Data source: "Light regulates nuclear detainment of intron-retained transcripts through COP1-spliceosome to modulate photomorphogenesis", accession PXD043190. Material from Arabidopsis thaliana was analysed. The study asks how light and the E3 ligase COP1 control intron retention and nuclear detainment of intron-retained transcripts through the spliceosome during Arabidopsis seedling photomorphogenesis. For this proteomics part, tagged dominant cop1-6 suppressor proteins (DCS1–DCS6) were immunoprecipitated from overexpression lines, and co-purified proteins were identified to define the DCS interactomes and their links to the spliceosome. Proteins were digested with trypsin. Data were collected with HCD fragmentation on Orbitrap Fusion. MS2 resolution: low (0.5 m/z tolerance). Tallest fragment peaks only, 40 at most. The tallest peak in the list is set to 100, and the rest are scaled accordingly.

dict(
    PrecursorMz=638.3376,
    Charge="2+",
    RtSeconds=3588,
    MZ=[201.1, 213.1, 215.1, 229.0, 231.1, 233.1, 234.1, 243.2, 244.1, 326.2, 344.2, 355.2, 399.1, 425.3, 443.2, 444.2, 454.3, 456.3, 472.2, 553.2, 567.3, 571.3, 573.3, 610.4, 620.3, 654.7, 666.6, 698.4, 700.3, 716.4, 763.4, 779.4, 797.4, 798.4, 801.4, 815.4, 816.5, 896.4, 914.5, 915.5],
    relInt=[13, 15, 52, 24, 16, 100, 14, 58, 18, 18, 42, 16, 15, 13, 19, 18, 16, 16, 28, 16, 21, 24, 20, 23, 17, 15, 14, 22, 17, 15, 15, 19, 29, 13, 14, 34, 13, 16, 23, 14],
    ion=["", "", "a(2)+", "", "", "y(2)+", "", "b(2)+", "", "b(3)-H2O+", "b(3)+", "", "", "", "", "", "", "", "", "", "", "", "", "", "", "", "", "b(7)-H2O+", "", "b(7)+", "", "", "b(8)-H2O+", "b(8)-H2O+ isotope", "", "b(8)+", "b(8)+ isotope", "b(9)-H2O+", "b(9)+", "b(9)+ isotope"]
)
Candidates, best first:
1. IETPSSTVVETI, almost certain
Modifications: none; Formula: C55H94N12O22; Theoretical neutral mass: 1274.6606 Da; Precursor mass error: +0.1 ppm; Matched intensity: 50%; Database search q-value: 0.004; Protein match: Probable plastid-lipid-associated protein 13, chloroplastic (PAP13, Q8S9M1); Protein positions: 284-295; Protein's organism: Arabidopsis thaliana; Measured neutral mass: 1274.661 Da; Order not shown by the fragments: I1-E2, P4-T7, T11-I12